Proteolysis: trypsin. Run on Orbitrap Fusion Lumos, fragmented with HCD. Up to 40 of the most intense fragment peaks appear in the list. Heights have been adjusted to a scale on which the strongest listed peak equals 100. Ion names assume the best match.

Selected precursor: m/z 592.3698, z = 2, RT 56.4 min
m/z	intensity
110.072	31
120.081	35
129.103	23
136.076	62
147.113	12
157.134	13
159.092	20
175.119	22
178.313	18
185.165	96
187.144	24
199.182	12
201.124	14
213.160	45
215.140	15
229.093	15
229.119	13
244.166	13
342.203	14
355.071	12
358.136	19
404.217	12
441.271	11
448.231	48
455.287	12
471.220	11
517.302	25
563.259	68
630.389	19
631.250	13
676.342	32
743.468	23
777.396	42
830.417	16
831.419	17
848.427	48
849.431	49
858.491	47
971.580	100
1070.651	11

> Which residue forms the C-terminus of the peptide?
K, that is, lysine.

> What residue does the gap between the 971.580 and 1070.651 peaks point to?
The peaks are 99.071 apart, matching valine (V) with residue mass 99.068.

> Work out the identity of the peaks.
129.103 = y1-H2O, 147.113 = y1, 185.165 = a2, 213.160 = b2, 342.203 = LDL internal, 404.217 = y3, 441.271 = b4, 455.287 = LDLL internal, 517.302 = y4, 630.389 = y5, 743.468 = y6, 858.491 = y7, 971.580 = y8, 1070.651 = y9

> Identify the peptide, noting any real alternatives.
LVLDLLLQEK, 0.99

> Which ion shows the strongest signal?
The ion at m/z 971.580 is y8, corresponding to the last 8 residues (LDLLLQEK), charge 1+.